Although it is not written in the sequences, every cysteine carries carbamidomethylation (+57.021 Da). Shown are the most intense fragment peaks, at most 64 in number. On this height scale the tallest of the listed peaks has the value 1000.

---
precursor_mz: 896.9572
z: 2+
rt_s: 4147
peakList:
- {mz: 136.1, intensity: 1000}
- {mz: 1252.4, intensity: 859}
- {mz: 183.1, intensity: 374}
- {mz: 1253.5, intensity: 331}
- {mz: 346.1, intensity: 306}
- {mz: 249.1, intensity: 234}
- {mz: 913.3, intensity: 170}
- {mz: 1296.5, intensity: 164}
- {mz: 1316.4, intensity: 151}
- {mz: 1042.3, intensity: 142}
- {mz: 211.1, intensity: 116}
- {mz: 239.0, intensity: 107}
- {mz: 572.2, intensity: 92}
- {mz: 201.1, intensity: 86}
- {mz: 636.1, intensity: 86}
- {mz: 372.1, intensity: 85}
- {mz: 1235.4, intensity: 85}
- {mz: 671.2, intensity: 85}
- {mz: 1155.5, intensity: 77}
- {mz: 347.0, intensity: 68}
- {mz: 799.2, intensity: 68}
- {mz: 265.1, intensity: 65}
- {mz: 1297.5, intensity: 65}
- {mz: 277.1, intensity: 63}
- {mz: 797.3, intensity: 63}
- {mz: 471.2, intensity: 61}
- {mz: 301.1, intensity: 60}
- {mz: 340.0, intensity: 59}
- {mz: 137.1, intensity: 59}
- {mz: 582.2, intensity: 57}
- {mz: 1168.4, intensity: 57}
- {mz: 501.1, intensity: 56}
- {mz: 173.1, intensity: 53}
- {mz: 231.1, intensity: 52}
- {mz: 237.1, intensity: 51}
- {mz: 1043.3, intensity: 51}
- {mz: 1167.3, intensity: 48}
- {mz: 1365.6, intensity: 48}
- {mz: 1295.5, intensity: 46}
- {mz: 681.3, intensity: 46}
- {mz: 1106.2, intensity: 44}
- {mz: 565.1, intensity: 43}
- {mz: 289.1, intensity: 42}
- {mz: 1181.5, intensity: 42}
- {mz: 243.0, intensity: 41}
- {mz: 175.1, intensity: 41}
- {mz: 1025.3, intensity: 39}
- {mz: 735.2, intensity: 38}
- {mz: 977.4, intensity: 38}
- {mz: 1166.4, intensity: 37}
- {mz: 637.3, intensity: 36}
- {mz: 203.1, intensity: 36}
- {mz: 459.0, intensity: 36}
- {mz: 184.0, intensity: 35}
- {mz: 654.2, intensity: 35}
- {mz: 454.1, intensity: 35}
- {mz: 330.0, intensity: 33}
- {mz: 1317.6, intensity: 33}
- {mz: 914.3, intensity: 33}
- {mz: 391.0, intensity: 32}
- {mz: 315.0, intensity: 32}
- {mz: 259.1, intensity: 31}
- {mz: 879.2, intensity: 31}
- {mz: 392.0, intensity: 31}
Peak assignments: y1 (175.1), y2 (289.1), y4 (565.1), y5 (636.1), y6 (735.2), y8 (977.4), y9 (1106.2), y11 (1316.4), b2 (201.1), b2-H2O (183.1), b3-H2O (346.1), b8-NH3 (913.3), a2 (173.1), imm. Y (136.1), y5 isotope (637.3), b8-NH3 isotope (914.3), y11 isotope (1317.6)
Match: VTYLPIENQVAEM(+15.99)NR [very high]
Modifications: oxidation on M13; Chemical formula: C77H125N21O26S; Monoisotopic mass: 1791.8825 Da; Error: +9.7 ppm; Protein match: Oligopeptide ABC transporter, periplasmic oligopeptide-binding protein (VC_1091, Q9KT14); Position in protein: 248-262; Measured neutral mass: 1791.900 Da; Order taken from the database: V1-T2, Y3-L4, P5-I6, N8-Q9, E12-M13

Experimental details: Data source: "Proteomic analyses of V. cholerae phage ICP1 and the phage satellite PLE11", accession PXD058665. The study covers Vibrio cholerae O1 biovar El Tor str. N16961 and Vibrio phage ICP1_2006_E. enzyme=trypsin. Spectra from Orbitrap Fusion Lumos, fragmentation method HCD. Expect fragment mass errors of up to 0.5 m/z.